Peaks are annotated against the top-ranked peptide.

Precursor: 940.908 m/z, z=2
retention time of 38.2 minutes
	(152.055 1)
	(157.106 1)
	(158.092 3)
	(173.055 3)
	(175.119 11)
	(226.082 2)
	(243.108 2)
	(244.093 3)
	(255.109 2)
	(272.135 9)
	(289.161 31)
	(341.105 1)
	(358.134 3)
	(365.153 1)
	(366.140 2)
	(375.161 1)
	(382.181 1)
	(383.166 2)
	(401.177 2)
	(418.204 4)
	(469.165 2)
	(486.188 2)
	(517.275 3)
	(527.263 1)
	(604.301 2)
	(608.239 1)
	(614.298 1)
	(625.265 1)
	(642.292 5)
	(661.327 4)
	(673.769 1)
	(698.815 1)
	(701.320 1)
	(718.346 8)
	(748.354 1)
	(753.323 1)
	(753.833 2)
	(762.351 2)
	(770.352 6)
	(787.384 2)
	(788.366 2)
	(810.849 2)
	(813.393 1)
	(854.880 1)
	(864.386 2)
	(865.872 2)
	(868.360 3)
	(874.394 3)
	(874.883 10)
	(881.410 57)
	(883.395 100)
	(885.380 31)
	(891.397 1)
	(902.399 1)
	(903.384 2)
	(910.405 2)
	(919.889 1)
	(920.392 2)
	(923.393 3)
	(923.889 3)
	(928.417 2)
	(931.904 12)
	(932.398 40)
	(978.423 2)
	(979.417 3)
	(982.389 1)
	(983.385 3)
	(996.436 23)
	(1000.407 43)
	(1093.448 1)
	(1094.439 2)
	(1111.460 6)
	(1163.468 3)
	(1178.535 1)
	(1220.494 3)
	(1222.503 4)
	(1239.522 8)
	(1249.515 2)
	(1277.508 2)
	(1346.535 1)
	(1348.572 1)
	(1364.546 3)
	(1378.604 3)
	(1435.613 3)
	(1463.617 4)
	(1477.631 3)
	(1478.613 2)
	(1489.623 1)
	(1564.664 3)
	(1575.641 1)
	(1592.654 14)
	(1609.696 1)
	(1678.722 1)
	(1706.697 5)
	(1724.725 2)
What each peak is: {"175.119": "y1 +R", "289.161": "y2 +N", "418.204": "y3 +E", "517.275": "y4 +V", "604.301": "y5 +S", "661.327": "y6 +G", "718.346": "y7 +G", "881.410": "y8 +Y", "996.436": "y9 +D", "1111.460": "y10 +D", "1239.522": "y11 +Q", "762.351": "y13^2 +QR", "854.880": "y15^2 +AN", "883.395": "y16^2 +G", "173.055": "b2 +DG", "244.093": "b3 +A", "358.134": "b4 +N", "486.188": "b5 +Q", "642.292": "b6 +R", "770.352": "b7 +Q", "885.380": "b8 +D", "1000.407": "b9 +D", "1163.468": "b10 +Y", "1220.494": "b11 +G", "1277.508": "b12 +G", "1364.546": "b13 +S", "1463.617": "b14 +V", "1592.654": "b15 +E", "1706.697": "b16 +N", "157.106": "y1-H2O", "158.092": "y1-NH3", "272.135": "y2-NH3", "401.177": "y3-NH3", "701.320": "y7-NH3", "864.386": "y8-NH3", "978.423": "y9-H2O", "979.417": "y9-NH3", "1093.448": "y10-H2O", "1094.439": "y10-NH3", "1222.503": "y11-NH3", "1378.604": "y12-NH3", "753.833": "y13-NH3^2", "810.849": "y14-NH3^2", "874.394": "y16-H2O^2", "874.883": "y16-NH3^2", "226.082": "b3-H2O", "341.105": "b4-NH3", "469.165": "b5-NH3", "625.265": "b6-NH3", "753.323": "b7-NH3", "868.360": "b8-NH3", "982.389": "b9-H2O", "983.385": "b9-NH3", "1346.535": "b13-H2O", "673.769": "b13-H2O^2", "1575.641": "b15-NH3", "614.298": "a6", "1249.515": "a12", "1435.613": "a14", "1564.664": "a15", "931.904": "prec-H2O^2", "932.398": "prec-NH3^2", "243.108": "internal NQ"}
Leading candidate: DGANQRQDDYGGSVENR [99%]
Calculated mass: 1879.8045 Da
Bonds covered: 16 of 16
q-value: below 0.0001
Protein match: NADH-dependent flavin oxidoreductase, Oye family (SPO2615, Q5LQ81)
Position in protein: 189-205
Residues whose order the peaks leave open: none

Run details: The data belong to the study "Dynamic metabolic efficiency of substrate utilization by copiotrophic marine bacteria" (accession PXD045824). Species in the dataset: Alteromonas macleodii and Ruegeria pomeroyi DSS-3. Sample conditions: strain: DSS-3; material: cells; medium: glucose + acetate. Proteolysis was carried out with trypsin. What were the spectra measured on? Orbitrap Fusion.